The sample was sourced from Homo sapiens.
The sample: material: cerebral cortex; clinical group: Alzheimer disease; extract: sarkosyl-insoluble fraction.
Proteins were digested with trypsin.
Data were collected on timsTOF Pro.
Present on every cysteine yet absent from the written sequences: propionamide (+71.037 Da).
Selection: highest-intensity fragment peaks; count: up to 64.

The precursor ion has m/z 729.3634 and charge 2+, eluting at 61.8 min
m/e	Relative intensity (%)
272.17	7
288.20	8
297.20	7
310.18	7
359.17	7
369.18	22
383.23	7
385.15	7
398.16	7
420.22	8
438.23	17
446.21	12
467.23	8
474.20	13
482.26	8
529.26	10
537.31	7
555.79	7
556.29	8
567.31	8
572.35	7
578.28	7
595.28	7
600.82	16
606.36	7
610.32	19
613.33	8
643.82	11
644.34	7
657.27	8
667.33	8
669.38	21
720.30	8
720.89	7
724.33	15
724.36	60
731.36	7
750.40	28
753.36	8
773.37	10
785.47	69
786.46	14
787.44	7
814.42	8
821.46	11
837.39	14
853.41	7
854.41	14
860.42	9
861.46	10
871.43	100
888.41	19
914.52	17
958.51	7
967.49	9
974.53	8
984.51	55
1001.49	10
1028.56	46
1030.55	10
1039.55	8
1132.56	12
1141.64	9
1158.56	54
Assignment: ADICLFNTAQYK [99%]
Formula: C65H100N16O20S
Precursor error: +7.0 ppm
Backbone bonds with an ion: 7 of 11
Source protein: Beta-arrestin-1 (ARRB1, P49407)
Location: 239-250
Termini: one end was not made by the enzyme
Fragment annotation:
* 310.18 = y2
* 420.22 = y3-18
* 438.23 = y3
* 446.21 = a4
* 474.20 = b4
* 610.32 = y5
* 724.36 = y6
* 854.41 = y7-17
* 871.43 = y7
* 967.49 = y8-17
* 984.51 = y8
* 1158.56 = y9